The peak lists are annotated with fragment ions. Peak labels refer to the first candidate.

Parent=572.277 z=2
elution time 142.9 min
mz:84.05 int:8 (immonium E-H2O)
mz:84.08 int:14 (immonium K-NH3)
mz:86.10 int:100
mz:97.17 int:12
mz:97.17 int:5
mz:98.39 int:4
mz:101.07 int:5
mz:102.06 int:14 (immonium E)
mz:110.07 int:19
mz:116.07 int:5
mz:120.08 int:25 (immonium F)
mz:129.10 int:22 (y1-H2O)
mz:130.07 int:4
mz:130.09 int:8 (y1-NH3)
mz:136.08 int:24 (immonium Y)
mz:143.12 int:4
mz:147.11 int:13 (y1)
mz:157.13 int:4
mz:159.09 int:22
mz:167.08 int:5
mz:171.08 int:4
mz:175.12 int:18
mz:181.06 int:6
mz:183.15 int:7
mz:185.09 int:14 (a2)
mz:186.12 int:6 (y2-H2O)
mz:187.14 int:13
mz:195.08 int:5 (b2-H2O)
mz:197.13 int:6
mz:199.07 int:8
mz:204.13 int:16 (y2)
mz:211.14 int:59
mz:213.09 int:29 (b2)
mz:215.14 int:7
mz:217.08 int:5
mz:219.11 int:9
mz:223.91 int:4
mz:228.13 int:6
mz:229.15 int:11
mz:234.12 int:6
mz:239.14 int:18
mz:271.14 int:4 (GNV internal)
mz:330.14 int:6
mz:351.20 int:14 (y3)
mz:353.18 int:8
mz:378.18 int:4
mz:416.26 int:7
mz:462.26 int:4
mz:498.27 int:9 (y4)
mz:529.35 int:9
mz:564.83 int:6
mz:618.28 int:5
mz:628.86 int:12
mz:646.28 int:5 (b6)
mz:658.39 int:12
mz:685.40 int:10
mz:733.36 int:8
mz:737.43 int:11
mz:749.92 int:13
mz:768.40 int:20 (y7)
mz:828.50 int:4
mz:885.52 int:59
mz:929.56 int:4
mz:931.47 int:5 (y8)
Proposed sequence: (+26)-EGYGNVFFGK
P(correct): 85%
Alternative assignments: none
Calculated mass: 1142.5397 Da | Intensity explained: 31% | From protein: Nuclear pore complex protein Nup98-Nup96 (Nup98-96, Q9VCH5) | Position in protein: 918-927 | Organism: Drosophila melanogaster

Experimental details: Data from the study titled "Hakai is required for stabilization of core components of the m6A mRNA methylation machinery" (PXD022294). The sample originates from Drosophila melanogaster. The protease here was trypsin. Instrument: Q Exactive Plus (fragmentation by HCD).